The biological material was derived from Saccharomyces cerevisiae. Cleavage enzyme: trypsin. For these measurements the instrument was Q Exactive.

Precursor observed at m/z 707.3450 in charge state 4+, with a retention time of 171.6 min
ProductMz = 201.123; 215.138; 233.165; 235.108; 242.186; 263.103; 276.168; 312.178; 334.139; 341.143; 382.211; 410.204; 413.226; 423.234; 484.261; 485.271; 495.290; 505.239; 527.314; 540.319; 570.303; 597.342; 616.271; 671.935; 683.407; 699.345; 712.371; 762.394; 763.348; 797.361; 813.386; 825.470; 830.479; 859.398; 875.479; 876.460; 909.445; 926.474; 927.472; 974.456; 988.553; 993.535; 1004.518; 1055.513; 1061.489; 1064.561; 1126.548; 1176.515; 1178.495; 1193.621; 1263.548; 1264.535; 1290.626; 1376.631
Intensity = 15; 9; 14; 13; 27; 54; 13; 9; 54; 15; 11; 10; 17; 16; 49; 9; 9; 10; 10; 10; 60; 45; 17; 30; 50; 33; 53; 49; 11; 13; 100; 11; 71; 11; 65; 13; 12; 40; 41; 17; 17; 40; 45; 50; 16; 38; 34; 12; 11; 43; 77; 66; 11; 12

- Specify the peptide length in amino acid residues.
  It contains 24 residues.

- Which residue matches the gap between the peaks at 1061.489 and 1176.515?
  The gap is 115.026, which matches aspartate (D), residue mass 115.027.

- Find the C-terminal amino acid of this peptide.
  Arginine [R].

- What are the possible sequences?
  LKPENFQFIFDAISDSC(mmts)IDIATHR
Reliability: secure, 98%

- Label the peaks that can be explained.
  242.186 -> b2 | 312.178 -> y2 | 334.139 -> int. FDA | 341.143 -> int. PEN | 413.226 -> y3 | 423.234 -> int. IATH | 484.261 -> y4 | 597.342 -> y5 | 616.271 -> int. PENFQ | 712.371 -> y6 | 974.456 -> y8 | 1004.518 -> b8 | 1061.489 -> y9 | 1176.515 -> y10 | 1263.548 -> y11 | 1376.631 -> y12

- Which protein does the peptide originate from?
  Pumilio homology domain family member 4 (PUF4, P25339), residues 697 to 720.

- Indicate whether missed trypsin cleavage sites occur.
  The peptide contains none.

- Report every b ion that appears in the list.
  b2 and b8.